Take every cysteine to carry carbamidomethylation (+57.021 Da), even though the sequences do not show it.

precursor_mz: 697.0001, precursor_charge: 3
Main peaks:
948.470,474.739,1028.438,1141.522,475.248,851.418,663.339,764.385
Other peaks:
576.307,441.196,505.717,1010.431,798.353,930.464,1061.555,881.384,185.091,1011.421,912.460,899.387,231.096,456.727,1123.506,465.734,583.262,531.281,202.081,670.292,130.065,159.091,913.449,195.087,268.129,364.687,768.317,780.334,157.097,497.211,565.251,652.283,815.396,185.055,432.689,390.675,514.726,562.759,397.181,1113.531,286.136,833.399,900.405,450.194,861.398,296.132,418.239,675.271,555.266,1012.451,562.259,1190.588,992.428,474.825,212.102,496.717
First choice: GHTTWSQTELPSTSTGAATR
Estimated confidence: secure, 99%
Modified residues: none | Matched intensity: 83% | Source protein: Mucin-4 (MUC4, Q99102) | Protein positions: 496-515 | Species: Homo sapiens | Stretches of unproven order: G1-H2, T15-G16, A17-R20
Identified fragments: 418.24: y4, 576.31: y6, 663.34: y7, 764.39: y8, 851.42: y9, 948.47: y10, 474.74: y10²⁺, 1061.56: y11, 531.28: y11²⁺, 1190.59: y12, 195.09: b2, 296.13: b3, 397.18: b4, 583.26: b5, 670.29: b6, 798.35: b7, 1028.44: b9, 514.73: b9²⁺, 1141.52: b10, 833.40: y9-H2O, 930.46: y10-H2O, 465.73: y10-H2O²⁺, 565.25: b5-H2O, 652.28: b6-H2O, 780.33: b7-H2O, 390.68: b7-H2O²⁺, 881.38: b8-H2O, 441.20: b8-H2O²⁺, 1010.43: b9-H2O, 1011.42: b9-NH3, 505.72: b9-H2O²⁺, 1123.51: b10-H2O, 562.26: b10-H2O²⁺, 555.27: a5, 1113.53: a10, 157.10: internal PS-CO, 185.09: internal PS, 231.10: internal TE, 268.13: internal PST-H2O, 286.14: internal PST, 159.09: imm(W), 562.76: b10-H2O²⁺ iso1

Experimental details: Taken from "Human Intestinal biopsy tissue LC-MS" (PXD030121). Sampled organism(s): Homo sapiens. Conditions of this sample: material: colon biopsy tissue; clinical group: severe ulcerative colitis; treatment: none (no infliximab history). Digest: trypsin. The spectra come from Orbitrap Exploris 480, and fragmentation was by HCD.